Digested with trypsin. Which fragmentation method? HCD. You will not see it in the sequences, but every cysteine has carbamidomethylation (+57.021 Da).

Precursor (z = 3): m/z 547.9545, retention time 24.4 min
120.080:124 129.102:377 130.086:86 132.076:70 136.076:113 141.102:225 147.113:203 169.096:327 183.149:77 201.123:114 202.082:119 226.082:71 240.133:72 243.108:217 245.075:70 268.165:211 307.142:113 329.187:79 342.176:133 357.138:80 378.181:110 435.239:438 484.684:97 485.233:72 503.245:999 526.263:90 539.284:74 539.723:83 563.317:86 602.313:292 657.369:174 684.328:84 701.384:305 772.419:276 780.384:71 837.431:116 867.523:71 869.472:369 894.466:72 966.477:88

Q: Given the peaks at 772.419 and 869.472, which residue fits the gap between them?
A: gap=97.053; residue=proline (P); residue mass=97.053

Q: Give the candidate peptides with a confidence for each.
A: NQVTTASAPAVVPSGDK, almost certain, 99%

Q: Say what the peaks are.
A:
129.102,y1-18
130.086,y1-17
141.102,internal AP-28
147.113,y1
169.096,internal AP
201.123,internal VT
226.082,b2-17
240.133,internal APA
243.108,b2
268.165,internal PAV
342.176,b3
357.138,internal PSGD
435.239,y9(2+)
485.233,y5-18
503.245,y5
526.263,b5-18
602.313,y6
684.328,b7-18
701.384,y7
772.419,y8
869.472,y9

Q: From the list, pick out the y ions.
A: y1, y5, y6, y7, y8 and y9.

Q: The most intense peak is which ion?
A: It is y5 at m/z 503.245: the last 5 residues (PSGDK), charge 1+.